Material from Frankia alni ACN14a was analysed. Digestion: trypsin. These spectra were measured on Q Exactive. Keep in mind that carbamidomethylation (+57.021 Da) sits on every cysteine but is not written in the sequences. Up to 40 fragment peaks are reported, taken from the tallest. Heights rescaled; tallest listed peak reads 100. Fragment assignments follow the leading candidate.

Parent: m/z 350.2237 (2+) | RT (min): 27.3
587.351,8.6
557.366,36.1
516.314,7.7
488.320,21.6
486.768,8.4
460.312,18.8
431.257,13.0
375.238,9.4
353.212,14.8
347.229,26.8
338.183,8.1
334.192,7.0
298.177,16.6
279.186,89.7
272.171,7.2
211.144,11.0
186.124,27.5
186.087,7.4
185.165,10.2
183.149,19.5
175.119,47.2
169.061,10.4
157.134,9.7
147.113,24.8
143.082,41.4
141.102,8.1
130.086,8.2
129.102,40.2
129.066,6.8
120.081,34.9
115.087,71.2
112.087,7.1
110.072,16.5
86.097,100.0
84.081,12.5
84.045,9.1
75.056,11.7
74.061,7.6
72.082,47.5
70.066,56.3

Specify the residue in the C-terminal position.
Lysine, K.

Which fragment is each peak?
70.066: immonium P
84.081: immonium K-NH3
86.097: immonium L/I
115.087: a2
129.102: y1-H2O
130.086: y1-NH3
143.082: b2
147.113: y1
183.149: internal PL-CO
211.144: internal PL
279.186: y5(2+)
298.177: internal PLS
347.229: y3
460.312: y4
557.366: y5

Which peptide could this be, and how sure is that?
AAPLSLK (prob. 0.95)

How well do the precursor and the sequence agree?
Computed m/z 350.2236, giving +0.2 ppm error.

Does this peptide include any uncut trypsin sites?
The peptide contains none.